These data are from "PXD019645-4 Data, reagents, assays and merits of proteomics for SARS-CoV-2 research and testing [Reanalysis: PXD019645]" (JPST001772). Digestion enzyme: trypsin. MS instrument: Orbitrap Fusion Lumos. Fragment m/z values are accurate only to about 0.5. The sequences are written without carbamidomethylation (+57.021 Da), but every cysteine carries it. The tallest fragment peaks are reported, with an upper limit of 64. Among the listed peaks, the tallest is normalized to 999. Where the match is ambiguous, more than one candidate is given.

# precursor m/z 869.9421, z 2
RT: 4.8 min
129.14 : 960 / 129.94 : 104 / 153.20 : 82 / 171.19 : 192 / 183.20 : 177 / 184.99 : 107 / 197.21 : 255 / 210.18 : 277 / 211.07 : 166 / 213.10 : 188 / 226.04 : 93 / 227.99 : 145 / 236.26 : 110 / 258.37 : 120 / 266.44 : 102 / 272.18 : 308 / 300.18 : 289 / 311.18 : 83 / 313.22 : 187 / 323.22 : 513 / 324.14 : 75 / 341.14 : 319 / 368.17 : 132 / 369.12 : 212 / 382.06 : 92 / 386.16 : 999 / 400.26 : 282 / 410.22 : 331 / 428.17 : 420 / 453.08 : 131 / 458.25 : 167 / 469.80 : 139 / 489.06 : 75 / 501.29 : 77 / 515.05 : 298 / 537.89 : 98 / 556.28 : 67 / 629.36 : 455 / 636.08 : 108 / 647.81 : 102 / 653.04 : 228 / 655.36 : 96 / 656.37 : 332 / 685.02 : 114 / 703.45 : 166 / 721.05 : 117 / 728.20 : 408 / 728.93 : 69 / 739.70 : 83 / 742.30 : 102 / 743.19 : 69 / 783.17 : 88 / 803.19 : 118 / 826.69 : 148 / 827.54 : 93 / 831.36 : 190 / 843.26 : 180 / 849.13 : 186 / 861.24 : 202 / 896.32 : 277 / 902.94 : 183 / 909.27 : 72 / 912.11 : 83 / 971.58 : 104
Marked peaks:
y2 272.18
y3 386.16
y4 501.29
y5 629.36
y6 728.20
y7 843.26
y11++ 656.37
b2 227.99
b3 341.14
b4 428.17
b8 896.32
y3-H2O 368.17
y3-NH3 369.12
b2-H2O 210.18
b3-H2O 323.22
b4-H2O 410.22
a3 313.22
a4 400.26
Match: KVLSPQDQDVQDNPR - very strong, 99%
Modifications: none; Elemental formula: C72H119N23O27; Intensity explained: 46%; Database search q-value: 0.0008; Observed mass: 1737.870 Da